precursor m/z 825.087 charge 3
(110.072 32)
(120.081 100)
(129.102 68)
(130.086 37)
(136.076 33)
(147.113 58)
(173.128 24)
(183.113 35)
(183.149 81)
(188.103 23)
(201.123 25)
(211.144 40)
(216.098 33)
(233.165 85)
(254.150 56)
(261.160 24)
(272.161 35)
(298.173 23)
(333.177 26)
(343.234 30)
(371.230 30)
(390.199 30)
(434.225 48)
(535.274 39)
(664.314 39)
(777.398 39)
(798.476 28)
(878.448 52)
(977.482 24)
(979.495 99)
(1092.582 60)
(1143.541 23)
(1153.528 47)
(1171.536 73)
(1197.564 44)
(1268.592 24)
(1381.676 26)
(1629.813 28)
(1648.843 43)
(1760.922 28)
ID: NTTGIHLW(+31.99)SEPIITTLETTGEK 80% / anything else 20%
Interpreted peaks: 979.50: y9 | 183.15: int. PI-CO | 1171.54: b10 | 129.10: y1-H2O | 1092.58: y10 | 147.11: y1 | 254.15: int. TGI-H2O | 878.45: y8 | 434.23: y4 | 1153.53: b10-H2O | 211.14: int. PI | 777.40: y7 | 664.31: y6 | 535.27: y5 | 130.09: y1-NH3 | 272.16: int. TGI | 216.10: b2 | 110.07: immonium H | 1381.68: b12 | 333.18: y3 | 1268.59: b11 | 1143.54: a10 | 188.10: a2

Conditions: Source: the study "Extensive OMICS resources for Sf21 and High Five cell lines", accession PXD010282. Species listed for the study: Spodoptera frugiperda and Trichoplusia ni. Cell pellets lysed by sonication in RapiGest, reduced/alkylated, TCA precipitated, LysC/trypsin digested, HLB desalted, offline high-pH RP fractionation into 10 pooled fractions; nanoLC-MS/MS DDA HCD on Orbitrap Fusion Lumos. Recorded for this sample: strain: Sf21; material: cells; extract: tryptic peptides, high pH reversed-phase prefractionated; method: MaxQuant Andromeda peak list, HCD FTMS. The sample was digested using trypsin. Peaks come from MaxQuant's processed lists, in which most multiply charged fragments are given as 1+.